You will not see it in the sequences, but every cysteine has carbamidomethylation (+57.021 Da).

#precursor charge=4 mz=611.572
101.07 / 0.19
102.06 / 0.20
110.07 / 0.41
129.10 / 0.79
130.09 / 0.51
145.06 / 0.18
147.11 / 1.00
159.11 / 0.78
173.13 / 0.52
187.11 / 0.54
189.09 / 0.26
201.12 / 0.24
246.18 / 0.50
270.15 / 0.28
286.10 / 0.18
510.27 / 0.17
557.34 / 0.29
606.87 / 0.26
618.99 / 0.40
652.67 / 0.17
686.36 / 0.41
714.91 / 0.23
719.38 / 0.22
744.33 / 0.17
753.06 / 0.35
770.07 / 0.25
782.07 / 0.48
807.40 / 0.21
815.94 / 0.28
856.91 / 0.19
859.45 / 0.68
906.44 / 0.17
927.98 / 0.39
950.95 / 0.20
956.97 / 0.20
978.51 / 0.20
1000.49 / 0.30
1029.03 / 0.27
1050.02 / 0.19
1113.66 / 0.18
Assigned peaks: 147.11: y1, 246.18: y2, 173.13: y3 2+, 1113.66: y10, 557.34: y10 2+, 606.87: y11 2+, 714.91: y13 2+, 815.94: y15 2+, 859.45: y16 2+, 927.98: y17 2+, 618.99: y17 3+, 978.51: y18 2+, 652.67: y18 3+, 1029.03: y19 2+, 686.36: y19 3+, 719.38: y20 3+, 753.06: y21 3+, 782.07: y22 3+, 187.11: b2, 1000.49: b19 2+, 1050.02: b20 2+, 129.10: y1-H2O, 130.09: y1-NH3, 270.15: b3-H2O, 159.11: a2, 189.09: internal ST, 201.12: internal TV, 102.06: imm. E, 110.07: imm. H
Suggested sequence: VSTVTTHSSDSEVPSRVTEVVVK (99%)
Formula: C103H175N29O39 | Monoisotopic mass: 2442.2602 Da | Matched intensity: 84% | Backbone bonds with an ion: 15 of 22 | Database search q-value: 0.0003 | Taxon: Mus musculus | Precursor neutral mass: 2442.259 Da

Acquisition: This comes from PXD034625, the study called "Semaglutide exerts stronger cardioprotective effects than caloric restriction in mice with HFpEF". Species sampled: Mus musculus. enzyme=trypsin. Ion dissociation was performed by HCD.